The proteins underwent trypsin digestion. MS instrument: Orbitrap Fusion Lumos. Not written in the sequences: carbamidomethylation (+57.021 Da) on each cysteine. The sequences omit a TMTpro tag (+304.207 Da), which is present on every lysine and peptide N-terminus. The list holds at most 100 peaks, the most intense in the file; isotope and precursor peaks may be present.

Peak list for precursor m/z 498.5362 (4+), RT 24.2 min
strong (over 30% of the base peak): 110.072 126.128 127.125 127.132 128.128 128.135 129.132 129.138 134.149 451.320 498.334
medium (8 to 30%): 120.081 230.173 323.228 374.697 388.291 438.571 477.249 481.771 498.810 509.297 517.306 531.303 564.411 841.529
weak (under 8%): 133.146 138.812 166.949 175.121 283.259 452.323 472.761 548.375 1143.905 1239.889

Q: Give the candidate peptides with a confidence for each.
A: GRDDITVHDNIK
Reliability: almost certain

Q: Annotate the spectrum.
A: {"127.132": "reporter", "134.149": "reporter", "127.125": "reporter", "126.128": "reporter", "128.135": "reporter", "129.138": "reporter", "129.132": "reporter", "110.072": "immonium H", "128.128": "reporter", "451.320": "y(1)", "531.303": "b(7)++", "481.771": "b(6)++", "438.571": "b(9)+++", "374.697": "b(4)++", "564.411": "y(2)", "472.761": "b(6)-H2O++", "452.323": "y(1) M+1", "133.146": "reporter"}

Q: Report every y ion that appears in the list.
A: y1 and y2.

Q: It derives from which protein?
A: Glycoprotein endo-alpha-1,2-mannosidase-like protein (Maneal, Q6P1J0), residues 225 to 236.

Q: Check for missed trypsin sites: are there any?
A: Missed after R2; count 1.

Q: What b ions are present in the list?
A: b4, b6, b7 and b9.